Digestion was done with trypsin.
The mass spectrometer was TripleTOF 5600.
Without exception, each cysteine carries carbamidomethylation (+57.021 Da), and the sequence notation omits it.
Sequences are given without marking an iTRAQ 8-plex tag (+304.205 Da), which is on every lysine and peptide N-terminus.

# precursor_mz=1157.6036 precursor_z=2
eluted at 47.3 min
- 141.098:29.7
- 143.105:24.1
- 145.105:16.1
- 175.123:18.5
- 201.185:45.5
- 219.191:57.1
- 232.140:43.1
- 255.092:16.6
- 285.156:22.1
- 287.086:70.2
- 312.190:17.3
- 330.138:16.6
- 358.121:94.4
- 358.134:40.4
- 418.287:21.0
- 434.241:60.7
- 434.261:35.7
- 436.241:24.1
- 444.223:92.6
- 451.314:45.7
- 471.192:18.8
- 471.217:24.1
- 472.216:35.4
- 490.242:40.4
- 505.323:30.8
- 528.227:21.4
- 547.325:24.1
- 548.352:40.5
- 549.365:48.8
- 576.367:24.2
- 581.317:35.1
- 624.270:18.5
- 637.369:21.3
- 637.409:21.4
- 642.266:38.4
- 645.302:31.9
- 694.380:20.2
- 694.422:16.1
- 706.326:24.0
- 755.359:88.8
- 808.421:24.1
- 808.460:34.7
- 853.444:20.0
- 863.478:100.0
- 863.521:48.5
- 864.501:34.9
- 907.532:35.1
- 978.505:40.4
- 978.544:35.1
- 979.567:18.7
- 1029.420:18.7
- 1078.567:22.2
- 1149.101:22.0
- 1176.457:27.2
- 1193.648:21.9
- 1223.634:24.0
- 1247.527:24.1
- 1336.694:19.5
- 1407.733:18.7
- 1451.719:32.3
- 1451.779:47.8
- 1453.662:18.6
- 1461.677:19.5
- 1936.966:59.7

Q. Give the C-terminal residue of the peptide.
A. Lysine, symbol K.

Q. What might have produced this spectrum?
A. EFINVAMNIDPEWK (confident)

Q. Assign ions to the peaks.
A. y4 = 863.48, b10 = 1451.78, y1 = 451.31, y5 = 978.51, b1 = 434.26, b2 = 581.32, b5 = 907.53, b6 = 978.54, b4 = 808.46, b8 = 1223.63, int. NVA = 285.16, parent-NH3^2+ = 1149.10, y2 = 637.41, y8 = 1336.69, y9 = 1407.73

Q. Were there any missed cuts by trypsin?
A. None.

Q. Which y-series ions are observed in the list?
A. y1, y2, y4, y5, y8 and y9.

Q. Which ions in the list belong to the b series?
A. b1, b2, b4, b5, b6, b8 and b10.